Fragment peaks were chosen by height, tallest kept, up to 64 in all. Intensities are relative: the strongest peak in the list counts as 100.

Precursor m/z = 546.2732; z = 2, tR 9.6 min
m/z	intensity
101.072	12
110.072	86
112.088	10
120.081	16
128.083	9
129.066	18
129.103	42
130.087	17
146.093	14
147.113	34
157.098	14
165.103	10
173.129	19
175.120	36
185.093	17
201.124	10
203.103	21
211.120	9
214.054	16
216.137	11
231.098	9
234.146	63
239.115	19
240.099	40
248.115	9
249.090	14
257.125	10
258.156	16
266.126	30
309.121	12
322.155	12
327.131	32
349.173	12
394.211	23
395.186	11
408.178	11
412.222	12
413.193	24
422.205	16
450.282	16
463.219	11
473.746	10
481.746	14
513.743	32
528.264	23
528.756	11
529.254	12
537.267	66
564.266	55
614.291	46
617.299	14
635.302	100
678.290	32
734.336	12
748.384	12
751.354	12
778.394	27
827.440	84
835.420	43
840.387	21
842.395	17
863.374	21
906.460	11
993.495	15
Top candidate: QQSIAGSADSK [0.99]
Formula: C43H74N14O19 | Monoisotopic mass: 1090.5255 Da | Precursor error: +5.8 ppm | Matched intensity: 39% | Bonds covered: 7 of 10 | Source protein: Aminoacyl tRNA synthase complex-interacting multifunctional protein 1 (AIMP1, Q12904) | Position in protein: 138-148
Peak labels:
y(7): 635.302
p-H2O²⁺: 537.267
y(2): 234.146
y(6): 564.266
y(9): 835.420
y(1)-H2O: 129.103
b(2)-NH3: 240.099
y(1): 147.113
b(3)-NH3: 327.131
b(9)-H2O: 840.387
b(2)-H2O: 239.115
y(1)-NH3: 130.087
y(8): 748.384
a(1): 101.072
y(3): 349.173
y(2)-H2O: 216.137
b(2): 257.125

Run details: Species sampled: Homo sapiens. Recorded for this sample: strain: U-2 OS; material: cells. The peptides result from digestion with trypsin. For these measurements the instrument was Q Exactive HF and fragmentation was done by HCD.